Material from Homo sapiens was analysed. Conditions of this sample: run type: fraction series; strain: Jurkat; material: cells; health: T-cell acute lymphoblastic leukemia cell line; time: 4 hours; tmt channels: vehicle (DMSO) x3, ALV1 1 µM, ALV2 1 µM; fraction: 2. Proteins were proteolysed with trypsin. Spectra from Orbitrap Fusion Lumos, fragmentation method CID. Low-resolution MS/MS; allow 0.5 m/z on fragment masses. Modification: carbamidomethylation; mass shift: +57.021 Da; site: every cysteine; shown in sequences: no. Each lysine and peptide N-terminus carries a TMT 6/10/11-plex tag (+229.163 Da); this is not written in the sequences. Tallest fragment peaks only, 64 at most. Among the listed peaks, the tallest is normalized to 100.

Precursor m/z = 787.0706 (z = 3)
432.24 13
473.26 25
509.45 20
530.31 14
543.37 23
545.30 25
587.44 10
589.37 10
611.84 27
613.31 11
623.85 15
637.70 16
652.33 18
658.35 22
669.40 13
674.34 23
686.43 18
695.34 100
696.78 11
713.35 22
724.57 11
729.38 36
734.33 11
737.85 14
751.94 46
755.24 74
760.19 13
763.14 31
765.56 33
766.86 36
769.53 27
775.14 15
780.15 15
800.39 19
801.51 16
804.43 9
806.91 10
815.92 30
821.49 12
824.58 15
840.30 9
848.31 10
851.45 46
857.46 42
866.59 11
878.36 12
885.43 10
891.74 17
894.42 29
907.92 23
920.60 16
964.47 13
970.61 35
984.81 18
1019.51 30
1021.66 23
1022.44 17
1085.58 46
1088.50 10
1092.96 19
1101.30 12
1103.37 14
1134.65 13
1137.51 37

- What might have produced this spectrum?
  MYQLEQDHDLQAILQER, probability 99%

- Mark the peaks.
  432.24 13 y3
473.26 25 ?
509.45 20 ?
530.31 14 ?
543.37 23 y9^2+
545.30 25 y4
587.44 10 ?
589.37 10 ?
611.84 27 y10^2+
613.31 11 ?
623.85 15 ?
637.70 16 b8^2+
652.33 18 b3
658.35 22 y5
669.40 13 y11^2+
674.34 23 ?
686.43 18 ?
695.34 100 b9^2+
696.78 11 ?
713.35 22 ?
724.57 11 ?
729.38 36 y6
734.33 11 ?
737.85 14 ?
751.94 46 b10^2+
755.24 74 ?
760.19 13 ?
763.14 31 ?
765.56 33 ?
766.86 36 ?
769.53 27 ?
775.14 15 ?
780.15 15 ?
800.39 19 ?
801.51 16 ?
804.43 9 ?
806.91 10 ?
815.92 30 b11^2+
821.49 12 ?
824.58 15 ?
840.30 9 ?
848.31 10 ?
851.45 46 b12^2+
857.46 42 y7
866.59 11 ?
878.36 12 ?
885.43 10 ?
891.74 17 ?
894.42 29 b5
907.92 23 b13^2+
920.60 16 ?
964.47 13 b14^2+
970.61 35 y8
984.81 18 ?
1019.51 30 b15-H2O^2+
1021.66 23 ?
1022.44 17 ?
1085.58 46 y9
1088.50 10 ?
1092.96 19 b16^2+
1101.30 12 ?
1103.37 14 ?
1134.65 13 ?
1137.51 37 b7